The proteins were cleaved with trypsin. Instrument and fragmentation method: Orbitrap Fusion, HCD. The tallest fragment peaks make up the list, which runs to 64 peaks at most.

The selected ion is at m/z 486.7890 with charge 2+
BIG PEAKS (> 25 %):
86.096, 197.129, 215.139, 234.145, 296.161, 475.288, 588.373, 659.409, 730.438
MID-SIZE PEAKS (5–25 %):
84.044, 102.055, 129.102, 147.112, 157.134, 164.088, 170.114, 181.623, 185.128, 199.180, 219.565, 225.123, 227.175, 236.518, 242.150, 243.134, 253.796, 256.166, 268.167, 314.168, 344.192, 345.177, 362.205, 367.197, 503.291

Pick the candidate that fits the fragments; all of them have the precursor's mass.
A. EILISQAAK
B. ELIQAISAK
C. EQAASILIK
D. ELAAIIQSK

Candidate D: ELAAIIQSK.

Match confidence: 99%
Ion assignments: 84.044 imm. E-18, 86.096 imm. L/I, 102.055 a1, 129.102 y1-18, 147.112 y1, 157.134 int. LA-28, 185.128 int. LA, 199.180 int. II-28, 215.139 a2, 225.123 b2-18, 227.175 int. II, 234.145 y2, 242.150 int. IQ, 243.134 b2, 256.166 int. LAA, 296.161 b3-18, 314.168 b3, 344.192 y3-18, 345.177 y3-17, 362.205 y3, 367.197 b4-18, 475.288 y4, 588.373 y5, 659.409 y6, 730.438 y7